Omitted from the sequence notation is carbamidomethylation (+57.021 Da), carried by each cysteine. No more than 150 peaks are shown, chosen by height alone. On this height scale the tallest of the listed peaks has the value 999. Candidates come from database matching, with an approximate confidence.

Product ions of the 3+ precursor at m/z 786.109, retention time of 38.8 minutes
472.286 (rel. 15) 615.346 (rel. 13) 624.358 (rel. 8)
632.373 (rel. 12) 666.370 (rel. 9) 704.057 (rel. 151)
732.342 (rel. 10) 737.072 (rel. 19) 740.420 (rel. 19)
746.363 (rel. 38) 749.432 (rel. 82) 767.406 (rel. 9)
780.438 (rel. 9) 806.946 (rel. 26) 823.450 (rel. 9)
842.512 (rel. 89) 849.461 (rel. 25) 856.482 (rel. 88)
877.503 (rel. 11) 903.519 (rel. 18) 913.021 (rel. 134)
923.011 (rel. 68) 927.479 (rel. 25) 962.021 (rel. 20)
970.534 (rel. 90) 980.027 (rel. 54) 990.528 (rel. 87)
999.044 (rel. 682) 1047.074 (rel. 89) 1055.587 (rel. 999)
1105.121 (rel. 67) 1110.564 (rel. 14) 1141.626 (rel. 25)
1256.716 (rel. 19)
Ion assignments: 615.346 is y5-NH3, 632.373 is y5, 666.370 is y18(3+), 704.057 is y19(3+), 740.420 is y13-H2O(2+), 749.432 is y13(2+), 780.438 is precursor-NH3(3+), 806.946 is y14(2+), 842.512 is y7, 856.482 is y15(2+), 913.021 is y16(2+), 962.021 is y17-NH3(2+), 970.534 is y17(2+), 990.528 is y18-NH3(2+), 999.044 is y18(2+), 1047.074 is y19-NH3(2+), 1055.587 is y19(2+), 1105.121 is y20(2+), 1141.626 is y10
Best hit: FVIGDIVDRLSGNQPLKESLR, 0.99
Mods: none | Explained intensity: 89% | Bond coverage: 11 of 20 | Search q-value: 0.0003 | Observed mass: 2355.305 Da | Residues whose order the peaks leave open: R9-S11, G12-Q14, P15-L16, K17-R21

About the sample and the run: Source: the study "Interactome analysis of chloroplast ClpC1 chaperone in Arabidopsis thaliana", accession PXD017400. Organism of origin: Arabidopsis thaliana. Sample details: material: rosette leaf, StrepTactin affinity eluate. Digested with trypsin. Acquired on Q Exactive.